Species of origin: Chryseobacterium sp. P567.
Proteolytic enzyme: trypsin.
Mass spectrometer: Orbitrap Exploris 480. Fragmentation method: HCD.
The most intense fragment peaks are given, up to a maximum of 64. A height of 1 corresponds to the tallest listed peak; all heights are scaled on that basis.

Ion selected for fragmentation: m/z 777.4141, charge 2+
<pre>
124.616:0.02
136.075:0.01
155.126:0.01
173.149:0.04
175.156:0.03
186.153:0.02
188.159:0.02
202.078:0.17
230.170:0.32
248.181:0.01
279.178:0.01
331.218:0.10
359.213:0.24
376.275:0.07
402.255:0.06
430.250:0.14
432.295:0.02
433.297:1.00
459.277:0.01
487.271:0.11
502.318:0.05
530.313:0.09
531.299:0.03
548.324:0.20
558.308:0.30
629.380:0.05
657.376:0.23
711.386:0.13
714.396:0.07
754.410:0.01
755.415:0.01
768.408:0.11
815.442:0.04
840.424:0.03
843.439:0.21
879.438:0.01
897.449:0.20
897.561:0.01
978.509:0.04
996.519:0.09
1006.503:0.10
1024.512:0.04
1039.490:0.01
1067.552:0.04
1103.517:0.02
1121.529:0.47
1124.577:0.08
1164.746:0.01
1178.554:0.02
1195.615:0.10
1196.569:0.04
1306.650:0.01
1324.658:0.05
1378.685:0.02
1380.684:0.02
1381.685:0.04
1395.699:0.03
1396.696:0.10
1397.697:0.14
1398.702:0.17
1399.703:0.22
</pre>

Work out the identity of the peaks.
376.28 (y1); 433.30 (y2); 548.32 (y3); 711.39 (y4); 840.42 (y5); 897.45 (y6); 996.52 (y7); 1067.55 (y8); 1124.58 (y9); 1195.62 (y10); 359.21 (b1); 430.25 (b2); 487.27 (b3); 558.31 (b4); 657.38 (b5); 714.40 (b6); 843.44 (b7); 1006.50 (b8); 1121.53 (b9); 1178.55 (b10); 530.31 (y3-H2O); 531.30 (y3-NH3); 879.44 (y6-H2O); 978.51 (y7-H2O); 1103.52 (b9-H2O); 331.22 (a1); 402.26 (a2); 459.28 (a3); 629.38 (a5); 815.44 (a7); 768.41 (precursor-H2O^2); 136.08 (imm Y); 230.17 (intact tag)

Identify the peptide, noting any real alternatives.
(tmt)-EAGAVGEYN(deam)GK(tmt) 0.99